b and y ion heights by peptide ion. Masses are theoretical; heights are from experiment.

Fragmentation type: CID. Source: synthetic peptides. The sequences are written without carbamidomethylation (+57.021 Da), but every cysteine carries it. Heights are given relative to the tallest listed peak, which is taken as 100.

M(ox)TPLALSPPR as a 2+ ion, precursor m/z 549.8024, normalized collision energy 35
1. 175.119	2% [y1]
2. 249.090	32% [b2]
3. 272.172	2% [y2]
4. 285.174	1% [y5(2+)]
5. 346.143	1% [b3]
6. 369.224	63% [y3]
7. 377.235	1% [y7(2+)]
8. 425.761	62% [y8(2+)]
9. 456.257	60% [y4]
10. 459.227	9% [b4]
11. 476.285	1% [y9(2+)]
12. 530.264	11% [b5]
13. 569.341	27% [y5]
14. 640.378	18% [y6]
15. 643.348	17% [b6]
16. 730.380	25% [b7]
17. 753.462	4% [y7]
18. 827.433	1% [b8]
19. 850.515	100% [y8]
20. 924.486	1% [b9]
21. 951.562	1% [y9]

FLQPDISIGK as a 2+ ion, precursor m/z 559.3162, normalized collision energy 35
1. 204.134	2% [y2]
2. 261.160	15% [b2]
3. 317.218	1% [y3]
4. 365.211	1% [y7(2+)]
5. 389.218	27% [b3]
6. 404.250	8% [y4]
7. 429.240	16% [y8(2+)]
8. 485.782	2% [y9(2+)]
9. 486.271	2% [b4]
10. 517.334	2% [y5]
11. 601.298	1% [b5]
12. 632.361	1% [y6]
13. 714.382	2% [b6]
14. 729.414	100% [y7]
15. 801.414	1% [b7]
16. 857.473	29% [y8]
17. 914.498	2% [b8]
18. 970.557	1% [y9]
19. 971.520	1% [b9]

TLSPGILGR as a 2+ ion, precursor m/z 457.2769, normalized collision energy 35
1. 175.119	1% [y1]
2. 215.139	38% [b2]
3. 229.658	1% [y4(2+)]
4. 232.140	2% [y2]
5. 258.169	1% [y5(2+)]
6. 302.171	26% [b3]
7. 306.695	11% [y6(2+)]
8. 345.224	6% [y3]
9. 350.211	53% [y7(2+)]
10. 399.224	1% [b4]
11. 406.753	1% [y8(2+)]
12. 456.245	1% [b5]
13. 458.309	1% [y4]
14. 515.330	4% [y5]
15. 569.329	4% [b6]
16. 612.383	61% [y6]
17. 682.413	2% [b7]
18. 699.415	100% [y7]
19. 739.435	1% [b8]
20. 812.499	1% [y8]

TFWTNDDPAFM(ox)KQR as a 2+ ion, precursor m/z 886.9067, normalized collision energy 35
1. 249.123	1% [b2]
2. 303.178	3% [y2]
3. 431.272	5% [y3]
4. 435.203	12% [b3]
5. 447.237	4% [y7(2+)]
6. 504.750	1% [y8(2+)]
7. 536.250	8% [b4]
8. 562.264	1% [y9(2+)]
9. 578.308	7% [y4]
10. 619.285	4% [y10(2+)]
11. 650.293	3% [b5]
12. 669.809	17% [y11(2+)]
13. 725.376	7% [y5]
14. 735.822	1% [b12(2+)]
15. 762.849	28% [y12(2+)]
16. 765.320	17% [b6]
17. 796.413	3% [y6]
18. 799.851	1% [b13(2+)]
19. 836.383	8% [y13(2+)]
20. 880.347	1% [b7]
21. 893.466	100% [y7]
22. 1008.493	39% [y8]
23. 1048.437	2% [b9]
24. 1123.520	10% [y9]
25. 1195.505	4% [b10]
26. 1237.563	11% [y10]
27. 1338.611	12% [y11]
28. 1342.541	2% [b11]
29. 1470.636	1% [b12]
30. 1524.690	3% [y12]
31. 1598.694	3% [b13]

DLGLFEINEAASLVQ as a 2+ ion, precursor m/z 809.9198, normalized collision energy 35
1. 229.118	1% [b2]
2. 246.145	8% [y2]
3. 286.140	2% [b3]
4. 359.229	6% [y3]
5. 399.224	8% [b4]
6. 446.261	21% [y4]
7. 517.298	12% [y5]
8. 546.292	9% [b5]
9. 588.335	12% [y6]
10. 675.335	17% [b6]
11. 717.378	14% [y7]
12. 788.419	70% [b7]
13. 831.421	22% [y8]
14. 902.462	6% [b8]
15. 944.505	12% [y9]
16. 1031.504	19% [b9]
17. 1073.547	11% [y10]
18. 1102.542	17% [b10]
19. 1173.579	59% [b11]
20. 1220.616	6% [y11]
21. 1260.611	16% [b12]
22. 1333.700	2% [y12]
23. 1373.695	31% [b13]
24. 1472.763	100% [b14]

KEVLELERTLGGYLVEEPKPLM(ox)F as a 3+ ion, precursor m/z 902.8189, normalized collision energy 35
1. 258.145	1% [b2]
2. 300.174	1% [b5(2+)]
3. 313.122	6% [y2]
4. 326.180	1% [y5(2+)]
5. 357.213	2% [b3]
6. 421.237	1% [b7(2+)]
7. 426.206	2% [y3]
8. 439.228	1% [y7(2+)]
9. 470.297	5% [b4]
10. 499.287	5% [b8(2+)]
11. 523.258	21% [y4]
12. 549.811	4% [b9(2+)]
13. 553.284	3% [y9(2+)]
14. 599.340	8% [b5]
15. 606.353	9% [b10(2+)]
16. 634.864	7% [b11(2+)]
17. 651.353	6% [y5]
18. 663.375	9% [b12(2+)]
19. 691.357	4% [y11(2+)]
20. 712.424	10% [b6]
21. 744.906	49% [b13(2+)]
22. 748.379	83% [y13(2+)]
23. 748.406	83% [y6]
24. 801.448	100% [b14(2+)]
25. 841.467	29% [b7]
26. 855.445	6% [y15(2+)]
27. 877.449	23% [y7]
28. 915.504	37% [b16(2+)]
29. 933.495	7% [y16(2+)]
30. 980.025	64% [b17(2+)]
31. 997.568	6% [b8]
32. 1006.491	46% [y8]
33. 1028.552	6% [b18(2+)]
34. 1054.558	15% [y18(2+)]
35. 1092.599	29% [b19(2+)]
36. 1098.615	5% [b9]
37. 1105.560	43% [y9]
38. 1119.080	13% [y19(2+)]
39. 1141.126	4% [b20(2+)]
40. 1197.668	28% [b21(2+)]
41. 1211.699	9% [b10]
42. 1218.644	16% [y10]
43. 1225.156	32% [y21(2+)]
44. 1268.721	7% [b11]
45. 1271.185	11% [b22(2+)]
46. 1325.742	6% [b12]
47. 1381.707	4% [y11]
48. 1438.729	3% [y12]
49. 1488.806	6% [b13]
50. 1495.750	6% [y13]
51. 1601.890	3% [b14]
52. 1608.834	1% [y14]
53. 1700.958	3% [b15]
54. 1709.882	1% [y15]
55. 1830.001	2% [b16]
56. 1865.983	1% [y16]
57. 1959.043	3% [b17]